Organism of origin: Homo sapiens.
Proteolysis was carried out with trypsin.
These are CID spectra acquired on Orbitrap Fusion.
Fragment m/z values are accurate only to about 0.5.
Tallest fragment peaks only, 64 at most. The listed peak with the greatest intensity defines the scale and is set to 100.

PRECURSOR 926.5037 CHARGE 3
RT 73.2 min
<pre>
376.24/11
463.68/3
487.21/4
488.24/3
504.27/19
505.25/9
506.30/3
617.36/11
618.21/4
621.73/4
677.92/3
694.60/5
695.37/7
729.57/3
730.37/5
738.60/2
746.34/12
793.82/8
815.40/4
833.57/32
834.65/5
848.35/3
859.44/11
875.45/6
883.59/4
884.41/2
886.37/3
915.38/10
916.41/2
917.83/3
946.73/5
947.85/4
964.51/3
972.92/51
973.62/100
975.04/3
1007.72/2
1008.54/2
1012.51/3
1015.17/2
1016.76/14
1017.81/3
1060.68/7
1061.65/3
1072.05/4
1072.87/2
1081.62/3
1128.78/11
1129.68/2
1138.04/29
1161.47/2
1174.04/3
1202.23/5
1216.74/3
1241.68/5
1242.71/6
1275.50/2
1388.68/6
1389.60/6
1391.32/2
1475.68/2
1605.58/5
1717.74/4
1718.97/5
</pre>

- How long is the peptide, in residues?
  Its length is 21 residues.

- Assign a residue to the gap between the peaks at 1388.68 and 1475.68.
  The gap comes to 87.00. The residue that fits is serine (S), residue mass 87.03.

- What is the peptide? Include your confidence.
  (+229.16)-GESLNPVSDLFSELNISEIQK(+229.16)
Confidence in the match: near certain, 99%
Not ruled out: none in contention

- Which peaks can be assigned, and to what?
  y_1 at 376.24; y_2-NH3 at 487.21; y_2 at 504.27; y_3 at 617.36; y_3 13C at 618.21; b_5 at 730.37; b_12 2+ at 738.60; y_4 at 746.34; b_13-H2O 2+ at 793.82; y_5-H2O at 815.40; y_5 at 833.57; y_5 13C at 834.65; b_14 2+ at 859.44; y_6 at 946.73; b_16 2+ at 972.92; b_17 2+ at 1016.76; y_7 at 1060.68; y_7 13C at 1061.65; b_18-H2O 2+ at 1072.05; b_19-H2O 2+ or b_9 at 1128.78; y_18 2+ or b_19 2+ at 1138.04; b_10 at 1241.68; b_11 at 1388.68; b_11 13C at 1389.60; b_12 at 1475.68; b_14 at 1717.74

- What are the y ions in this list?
  y1, y2, y3, y4, y5, y6 and y7.

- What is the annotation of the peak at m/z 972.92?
  The peak at m/z 972.92 comes from b_16 2+, that is, the first 16 residues (GESLNPVSDLFSELNI), charge 2+.

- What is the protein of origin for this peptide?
  Protein bicaudal D homolog 1 (BICD1, Q96G01), residues 308 to 328.